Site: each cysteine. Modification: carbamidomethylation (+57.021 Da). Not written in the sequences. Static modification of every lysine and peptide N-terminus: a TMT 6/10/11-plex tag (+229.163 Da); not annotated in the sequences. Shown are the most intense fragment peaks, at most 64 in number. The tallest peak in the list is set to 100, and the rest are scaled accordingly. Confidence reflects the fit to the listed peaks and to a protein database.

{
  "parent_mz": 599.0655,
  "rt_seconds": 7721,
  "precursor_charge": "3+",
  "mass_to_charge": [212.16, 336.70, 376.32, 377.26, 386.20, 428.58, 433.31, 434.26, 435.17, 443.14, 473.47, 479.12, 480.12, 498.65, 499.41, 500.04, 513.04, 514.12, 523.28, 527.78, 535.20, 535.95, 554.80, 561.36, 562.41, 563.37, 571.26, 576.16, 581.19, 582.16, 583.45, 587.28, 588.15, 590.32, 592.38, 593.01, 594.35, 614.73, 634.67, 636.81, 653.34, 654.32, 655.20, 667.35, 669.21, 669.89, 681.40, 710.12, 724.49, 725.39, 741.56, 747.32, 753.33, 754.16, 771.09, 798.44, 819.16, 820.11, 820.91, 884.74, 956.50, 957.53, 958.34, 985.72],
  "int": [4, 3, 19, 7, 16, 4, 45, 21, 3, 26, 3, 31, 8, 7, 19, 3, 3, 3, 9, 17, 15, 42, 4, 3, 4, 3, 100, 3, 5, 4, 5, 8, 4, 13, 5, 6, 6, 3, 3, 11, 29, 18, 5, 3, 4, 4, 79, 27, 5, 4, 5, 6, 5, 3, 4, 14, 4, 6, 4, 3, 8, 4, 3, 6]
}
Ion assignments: 376.32 -> y1, 386.20 -> b3 2+, 443.14 -> b4 2+, 499.41 -> b5 2+, 523.28 -> y2, 527.78 -> b6 2+, 587.28 -> b1, 588.15 -> b1 M+1, 594.35 -> y3, 636.81 -> b8 2+, 741.56 -> y4, 798.44 -> y5, 884.74 -> b4
Matches: {"KIAILGFAFK": "99%"}
Chemical formula: C80[13C]12H150N15[15N]3O17
Calculated monoisotopic mass: 1794.1740 Da
Mass error: +0.4 ppm
Bond coverage: 8 of 9
Protein: UDP-glucose 6-dehydrogenase (PAPYR_48, A0ABQ8UUQ9)
Protein positions: 721-730
Taxon: Paratrimastix pyriformis

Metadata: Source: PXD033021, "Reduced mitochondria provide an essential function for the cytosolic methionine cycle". Sample from Paratrimastix pyriformis. Conditions of this sample: material: cells; tmt channels: differential centrifugation subcellular fractions (LOPIT). Digestion protease: trypsin. MS2 spectra: CID, acquired on Orbitrap Fusion. Fragment masses are of low resolution, good to about 0.5 m/z.